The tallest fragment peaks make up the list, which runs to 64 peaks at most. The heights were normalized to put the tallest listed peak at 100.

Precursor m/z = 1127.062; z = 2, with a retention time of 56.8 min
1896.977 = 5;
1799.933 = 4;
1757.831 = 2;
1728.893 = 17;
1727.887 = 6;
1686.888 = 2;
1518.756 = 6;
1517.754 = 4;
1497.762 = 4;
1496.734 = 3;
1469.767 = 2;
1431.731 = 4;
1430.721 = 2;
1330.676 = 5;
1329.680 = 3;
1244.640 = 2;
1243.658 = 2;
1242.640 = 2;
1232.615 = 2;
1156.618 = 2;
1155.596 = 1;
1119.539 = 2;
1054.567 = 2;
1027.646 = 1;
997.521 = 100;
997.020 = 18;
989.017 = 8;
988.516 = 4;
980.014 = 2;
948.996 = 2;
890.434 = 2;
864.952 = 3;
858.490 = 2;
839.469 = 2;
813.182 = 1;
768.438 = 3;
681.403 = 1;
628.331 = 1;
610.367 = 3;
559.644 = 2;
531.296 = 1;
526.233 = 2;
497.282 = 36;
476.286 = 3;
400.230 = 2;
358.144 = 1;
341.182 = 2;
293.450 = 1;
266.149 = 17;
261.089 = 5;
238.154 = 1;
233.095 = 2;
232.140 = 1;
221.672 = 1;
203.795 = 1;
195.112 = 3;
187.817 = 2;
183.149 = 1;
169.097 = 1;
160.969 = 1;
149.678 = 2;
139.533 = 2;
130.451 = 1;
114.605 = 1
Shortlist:
1) MEPPAPLSTSSTSQASALPPAGR (prob. 0.99)
Calculated monoisotopic mass: 2252.1107 Da
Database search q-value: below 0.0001
Source protein: MICAL-like protein 2 (MICALL2, Q8IY33)
Observed mass: 2252.109 Da
Residues whose order the peaks leave open: M1-E2, P4-A5, P6-L7, S11-T12, S13-Q14, P20-A21, G22-R23
Fragment matches:
1896.977 = 5 "?";
1799.933 = 4 "?";
1757.831 = 2 "?";
1728.893 = 17 "?";
1727.887 = 6 "y18";
1686.888 = 2 "?";
1518.756 = 6 "y16 isotope";
1517.754 = 4 "y16";
1497.762 = 4 "?";
1496.734 = 3 "?";
1469.767 = 2 "?";
1431.731 = 4 "?";
1430.721 = 2 "y15";
1330.676 = 5 "?";
1329.680 = 3 "y14";
1244.640 = 2 "?";
1243.658 = 2 "?";
1242.640 = 2 "y13";
1232.615 = 2 "?";
1156.618 = 2 "?";
1155.596 = 1 "?";
1119.539 = 2 "?";
1054.567 = 2 "y11";
1027.646 = 1 "?";
997.521 = 100 "?";
997.020 = 18 "y21++";
989.017 = 8 "y21-NH3++ isotope";
988.516 = 4 "y21-NH3++";
980.014 = 2 "?";
948.996 = 2 "?";
890.434 = 2 "?";
864.952 = 3 "?";
858.490 = 2 "?";
839.469 = 2 "y9";
813.182 = 1 "?";
768.438 = 3 "y8";
681.403 = 1 "y7";
628.331 = 1 "?";
610.367 = 3 "y6";
559.644 = 2 "?";
531.296 = 1 "?";
526.233 = 2 "b5";
497.282 = 36 "y5";
476.286 = 3 "int. PPAPL";
400.230 = 2 "y4";
358.144 = 1 "b3";
341.182 = 2 "?";
293.450 = 1 "?";
266.149 = 17 "int. PPA";
261.089 = 5 "b2";
238.154 = 1 "?";
233.095 = 2 "a2";
232.140 = 1 "y2";
221.672 = 1 "?";
203.795 = 1 "?";
195.112 = 3 "?";
187.817 = 2 "?";
183.149 = 1 "?";
169.097 = 1 "?";
160.969 = 1 "?";
149.678 = 2 "?";
139.533 = 2 "?";
130.451 = 1 "?";
114.605 = 1 "?"

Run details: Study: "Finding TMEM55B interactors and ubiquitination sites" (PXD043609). In terms of species, the sample is from Homo sapiens. Protease: trypsin. MS/MS on Orbitrap Fusion Lumos, fragmentation by HCD.